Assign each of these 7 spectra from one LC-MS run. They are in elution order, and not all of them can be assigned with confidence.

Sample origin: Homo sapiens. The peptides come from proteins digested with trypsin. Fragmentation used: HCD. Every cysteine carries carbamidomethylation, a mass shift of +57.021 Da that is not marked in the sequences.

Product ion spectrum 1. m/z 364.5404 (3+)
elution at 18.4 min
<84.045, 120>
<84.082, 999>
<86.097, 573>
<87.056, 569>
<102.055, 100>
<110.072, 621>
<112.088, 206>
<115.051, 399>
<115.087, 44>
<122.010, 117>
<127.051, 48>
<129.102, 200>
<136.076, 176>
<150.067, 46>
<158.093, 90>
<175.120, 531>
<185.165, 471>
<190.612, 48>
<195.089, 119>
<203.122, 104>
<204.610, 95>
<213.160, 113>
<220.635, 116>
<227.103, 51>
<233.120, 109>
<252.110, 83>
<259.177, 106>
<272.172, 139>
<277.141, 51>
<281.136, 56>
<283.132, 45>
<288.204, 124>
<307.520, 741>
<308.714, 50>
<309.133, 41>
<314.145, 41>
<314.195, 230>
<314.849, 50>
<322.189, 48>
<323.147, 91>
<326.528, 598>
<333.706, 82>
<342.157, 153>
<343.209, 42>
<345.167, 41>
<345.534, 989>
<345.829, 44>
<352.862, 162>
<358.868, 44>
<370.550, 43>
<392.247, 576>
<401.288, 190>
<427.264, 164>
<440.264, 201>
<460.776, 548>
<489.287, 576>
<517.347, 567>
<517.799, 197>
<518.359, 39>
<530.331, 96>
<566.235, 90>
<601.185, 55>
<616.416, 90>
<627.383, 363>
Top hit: GGGHRPELLR
Assignment confidence: 99%
Peak labels: [(84.045, "E-H2O immonium"), (86.097, "L/I immonium"), (87.056, "a2"), (102.055, "E immonium"), (110.072, "H immonium"), (112.088, "R-NH3 immonium"), (115.051, "b2"), (158.093, "y1-NH3"), (175.120, "y1"), (195.089, "int(GH)"), (227.103, "int(PE)"), (233.120, "b5++"), (252.110, "int(GGH)"), (281.136, "a4"), (288.204, "y2"), (307.520, "y7+++"), (309.133, "b4"), (314.195, "y5++"), (326.528, "y8+++"), (345.534, "y9+++"), (358.868, "parent-NH3+++"), (392.247, "y6++"), (401.288, "y3"), (460.776, "y7++"), (489.287, "y8++"), (517.799, "y9++"), (530.331, "y4"), (627.383, "y5")]

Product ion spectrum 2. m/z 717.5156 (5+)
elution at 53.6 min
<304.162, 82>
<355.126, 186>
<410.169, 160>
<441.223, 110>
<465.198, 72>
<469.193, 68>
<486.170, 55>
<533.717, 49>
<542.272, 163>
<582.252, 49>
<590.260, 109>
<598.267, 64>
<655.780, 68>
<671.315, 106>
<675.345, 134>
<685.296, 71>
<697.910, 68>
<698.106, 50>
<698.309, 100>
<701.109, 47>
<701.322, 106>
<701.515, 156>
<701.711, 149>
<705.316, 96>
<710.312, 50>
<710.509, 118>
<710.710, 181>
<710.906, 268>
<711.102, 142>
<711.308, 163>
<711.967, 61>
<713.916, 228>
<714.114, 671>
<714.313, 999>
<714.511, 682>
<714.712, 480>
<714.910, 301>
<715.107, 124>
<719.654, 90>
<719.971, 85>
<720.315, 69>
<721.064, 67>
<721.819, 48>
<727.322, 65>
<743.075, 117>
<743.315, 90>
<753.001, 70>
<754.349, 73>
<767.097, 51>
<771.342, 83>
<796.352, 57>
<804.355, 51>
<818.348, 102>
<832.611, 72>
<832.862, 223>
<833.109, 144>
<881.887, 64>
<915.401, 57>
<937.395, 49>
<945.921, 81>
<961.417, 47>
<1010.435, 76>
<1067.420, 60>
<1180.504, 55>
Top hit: QQDMISHDELMVHEETVKNDEEQM[Oxidation]ETHER
Assignment confidence: 90%
Peak labels: [(304.162, "y2"), (355.126, "b3-NH3"), (441.223, "y3"), (465.198, "y7-NH3++"), (469.193, "b8-H2O++"), (486.170, "b4-NH3"), (533.717, "b9-H2O++"), (542.272, "y4"), (590.260, "b10-H2O++"), (598.267, "b5-H2O"), (655.780, "b11-H2O++"), (671.315, "y5"), (685.296, "b6-H2O"), (705.316, "b12-H2O++"), (713.916, "parent-H2O^5"), (714.114, "parent-NH3^5"), (714.313, "b12++"), (719.654, "y17+++"), (754.349, "y6-CH4SO"), (796.352, "y19+++"), (818.348, "y6"), (915.401, "y22+++"), (937.395, "b8-H2O"), (945.921, "y15++"), (1010.435, "y16++"), (1067.420, "b9-NH3"), (1180.504, "b10-NH3")]

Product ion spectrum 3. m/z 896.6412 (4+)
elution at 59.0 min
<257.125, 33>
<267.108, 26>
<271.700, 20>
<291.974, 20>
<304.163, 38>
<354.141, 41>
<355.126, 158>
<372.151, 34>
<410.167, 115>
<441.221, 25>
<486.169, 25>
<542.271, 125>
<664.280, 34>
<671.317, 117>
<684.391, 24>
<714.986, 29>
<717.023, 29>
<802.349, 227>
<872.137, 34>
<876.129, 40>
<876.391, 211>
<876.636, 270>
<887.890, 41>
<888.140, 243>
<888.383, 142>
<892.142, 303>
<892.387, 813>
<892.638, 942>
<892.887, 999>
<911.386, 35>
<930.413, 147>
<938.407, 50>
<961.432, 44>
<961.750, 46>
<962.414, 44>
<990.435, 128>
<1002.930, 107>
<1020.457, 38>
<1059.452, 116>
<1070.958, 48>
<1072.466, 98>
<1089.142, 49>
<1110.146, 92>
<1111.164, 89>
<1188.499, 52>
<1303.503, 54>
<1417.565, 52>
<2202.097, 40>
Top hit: QQDMISHDELM[Oxidation]VHEETVKNDEEQMETHER
Assignment confidence: 80%
Other possibilities: QQDM[Oxidation]ISHDELMVHEETVKNDEEQMETHER (confidence 5%)
Peak labels (top candidate): [(257.125, "b2"), (304.163, "y2"), (354.141, "b3-H2O"), (355.126, "b3-NH3"), (372.151, "b3"), (441.221, "y3"), (486.169, "b4-NH3"), (542.271, "y4"), (664.280, "b11-NH3++"), (671.317, "y5"), (802.349, "y6"), (892.142, "parent-H2O++++"), (892.387, "parent-NH3++++"), (892.638, "parent-NH3++++ M+1"), (892.887, "parent-NH3++++ M+2"), (911.386, "b15-NH3++"), (930.413, "y7"), (1059.452, "y8"), (1070.958, "y17++"), (1188.499, "y9"), (1303.503, "y10"), (1417.565, "y11")]

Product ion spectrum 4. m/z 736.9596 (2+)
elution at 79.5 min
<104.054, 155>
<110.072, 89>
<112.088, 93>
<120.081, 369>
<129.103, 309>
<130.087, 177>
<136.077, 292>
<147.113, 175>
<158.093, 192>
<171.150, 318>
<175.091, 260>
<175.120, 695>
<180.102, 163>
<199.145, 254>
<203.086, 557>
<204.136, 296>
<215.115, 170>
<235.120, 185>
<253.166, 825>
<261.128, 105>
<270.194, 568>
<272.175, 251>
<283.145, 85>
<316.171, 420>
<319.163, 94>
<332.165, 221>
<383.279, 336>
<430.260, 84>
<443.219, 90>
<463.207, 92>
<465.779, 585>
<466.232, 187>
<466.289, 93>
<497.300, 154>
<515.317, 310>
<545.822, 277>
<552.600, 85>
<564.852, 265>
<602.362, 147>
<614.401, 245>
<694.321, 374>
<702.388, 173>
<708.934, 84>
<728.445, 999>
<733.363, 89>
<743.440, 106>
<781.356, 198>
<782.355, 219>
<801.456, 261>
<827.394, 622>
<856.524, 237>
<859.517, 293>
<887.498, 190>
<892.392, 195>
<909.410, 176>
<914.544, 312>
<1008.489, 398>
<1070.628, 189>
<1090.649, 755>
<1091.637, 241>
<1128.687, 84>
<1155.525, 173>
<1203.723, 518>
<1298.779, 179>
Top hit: IRLPHLEAVVIGR
Assignment confidence: 99%
Peak labels: [(110.072, "H immonium"), (112.088, "R-NH3 immonium"), (158.093, "y1-NH3"), (171.150, "int(VV-CO)"), (175.120, "y1"), (199.145, "int(VV)"), (215.115, "y2-NH3"), (235.120, "int(PH)"), (253.166, "b2-NH3"), (270.194, "b2"), (383.279, "b3"), (430.260, "b7++"), (465.779, "b8++"), (497.300, "y9++"), (515.317, "b9++"), (545.822, "y10++"), (564.852, "b10++"), (602.362, "y11++"), (614.401, "y6"), (728.445, "parent-NH3++"), (743.440, "y7"), (856.524, "y8"), (859.517, "b7"), (1090.649, "y10"), (1128.687, "b10"), (1203.723, "y11"), (1298.779, "b12")]

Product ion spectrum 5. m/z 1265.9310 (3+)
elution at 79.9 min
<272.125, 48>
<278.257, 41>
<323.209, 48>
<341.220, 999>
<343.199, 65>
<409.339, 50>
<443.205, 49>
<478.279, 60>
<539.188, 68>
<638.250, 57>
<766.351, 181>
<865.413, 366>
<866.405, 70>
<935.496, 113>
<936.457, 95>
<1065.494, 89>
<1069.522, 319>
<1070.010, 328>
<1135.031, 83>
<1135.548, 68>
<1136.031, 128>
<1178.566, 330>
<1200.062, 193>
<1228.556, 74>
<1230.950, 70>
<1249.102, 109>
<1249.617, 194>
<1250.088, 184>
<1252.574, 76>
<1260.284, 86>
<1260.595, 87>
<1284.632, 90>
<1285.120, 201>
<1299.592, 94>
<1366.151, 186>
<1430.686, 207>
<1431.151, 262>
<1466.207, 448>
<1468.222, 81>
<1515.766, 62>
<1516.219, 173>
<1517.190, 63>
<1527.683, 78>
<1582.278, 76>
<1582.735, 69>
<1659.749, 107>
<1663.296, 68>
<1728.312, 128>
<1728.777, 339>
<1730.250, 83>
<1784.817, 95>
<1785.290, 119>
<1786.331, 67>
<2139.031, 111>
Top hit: VKDEYMVAEYAVEMPHSSVGGSHLEDASGEIHPPK
Assignment confidence: 90%
Peak labels: [(323.209, "y3-H2O"), (341.220, "y3"), (343.199, "b3"), (478.279, "y4"), (766.351, "b6"), (865.413, "b7"), (935.496, "y9"), (936.457, "b8"), (1065.494, "b9"), (1069.522, "y21++"), (1135.031, "y22++"), (1228.556, "b10"), (1249.102, "y24++"), (1252.574, "b23++"), (1284.632, "y25++"), (1299.592, "b11"), (1366.151, "y26++"), (1430.686, "y27++"), (1431.151, "b26++"), (1466.207, "y28++"), (1527.683, "b13"), (1659.749, "b31++"), (1728.312, "b32++"), (1784.817, "y33++")]

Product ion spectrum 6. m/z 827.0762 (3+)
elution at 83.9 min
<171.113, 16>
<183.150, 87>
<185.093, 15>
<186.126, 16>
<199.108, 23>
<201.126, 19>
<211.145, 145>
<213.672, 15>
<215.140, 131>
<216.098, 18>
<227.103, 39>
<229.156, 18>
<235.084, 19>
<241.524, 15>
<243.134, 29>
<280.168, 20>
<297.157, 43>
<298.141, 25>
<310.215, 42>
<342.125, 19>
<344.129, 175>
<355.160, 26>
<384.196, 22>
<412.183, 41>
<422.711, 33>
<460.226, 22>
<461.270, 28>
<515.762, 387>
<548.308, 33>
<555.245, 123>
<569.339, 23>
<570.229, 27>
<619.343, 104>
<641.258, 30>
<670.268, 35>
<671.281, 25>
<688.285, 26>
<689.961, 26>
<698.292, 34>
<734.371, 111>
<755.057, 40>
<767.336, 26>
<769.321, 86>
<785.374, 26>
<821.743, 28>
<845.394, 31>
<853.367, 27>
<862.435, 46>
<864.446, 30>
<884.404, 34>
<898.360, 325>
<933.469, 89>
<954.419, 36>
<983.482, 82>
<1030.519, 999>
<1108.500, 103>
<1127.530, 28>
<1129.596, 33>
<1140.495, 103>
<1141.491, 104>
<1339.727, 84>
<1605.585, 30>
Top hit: EIPMDPEAGAEPLVPAQDASSQVK
Assignment confidence: 90%
Peak labels: [(183.150, "int(IP-CO)"), (199.108, "int(PE-CO)"), (211.145, "int(IP)"), (215.140, "a2"), (216.098, "int(SQ)"), (227.103, "int(PE)"), (229.156, "y2-NH3"), (243.134, "b2"), (297.157, "int(PAQ)"), (298.141, "int(PEA)"), (310.215, "int(PLV)"), (344.129, "int(PMD)"), (355.160, "int(PEAG)"), (412.183, "int(PAQD)"), (422.711, "y8-H2O++"), (461.270, "y4"), (515.762, "y10++"), (548.308, "y5"), (555.245, "int(PEAGAE)"), (570.229, "int(PMDPE)"), (619.343, "y6"), (734.371, "y7"), (845.394, "y8-NH3"), (862.435, "y8"), (933.469, "y9"), (1030.519, "y10"), (1129.596, "y11"), (1140.495, "b11"), (1141.491, "b11 M+1"), (1339.727, "y13")]

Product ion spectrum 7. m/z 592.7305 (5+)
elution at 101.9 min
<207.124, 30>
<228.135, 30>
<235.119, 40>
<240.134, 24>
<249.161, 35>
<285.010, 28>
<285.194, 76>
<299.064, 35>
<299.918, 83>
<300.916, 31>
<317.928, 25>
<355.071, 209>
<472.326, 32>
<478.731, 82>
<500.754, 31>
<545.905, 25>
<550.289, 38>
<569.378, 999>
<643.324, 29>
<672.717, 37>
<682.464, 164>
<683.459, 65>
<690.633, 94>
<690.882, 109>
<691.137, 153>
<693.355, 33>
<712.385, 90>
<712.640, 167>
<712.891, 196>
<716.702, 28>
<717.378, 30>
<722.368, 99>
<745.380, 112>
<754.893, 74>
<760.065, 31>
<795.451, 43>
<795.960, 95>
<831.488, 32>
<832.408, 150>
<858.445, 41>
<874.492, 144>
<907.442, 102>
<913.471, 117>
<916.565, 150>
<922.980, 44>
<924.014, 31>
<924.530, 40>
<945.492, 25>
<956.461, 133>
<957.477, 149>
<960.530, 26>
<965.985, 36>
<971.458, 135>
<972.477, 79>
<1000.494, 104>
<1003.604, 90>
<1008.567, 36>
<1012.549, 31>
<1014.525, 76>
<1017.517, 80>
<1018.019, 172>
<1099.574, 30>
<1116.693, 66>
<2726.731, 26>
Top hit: LSAFRPWSPAVSASEKELSPHLPALIR
Assignment confidence: 90%
Peak labels: [(285.194, "y5++"), (472.326, "y4"), (569.378, "y5"), (682.464, "y6"), (760.065, "b21+++"), (795.451, "y14++"), (858.445, "b7"), (874.492, "y16++"), (913.471, "b17-H2O++"), (916.565, "y8"), (924.014, "y17++"), (945.492, "b8"), (1003.604, "y9"), (1116.693, "y10")]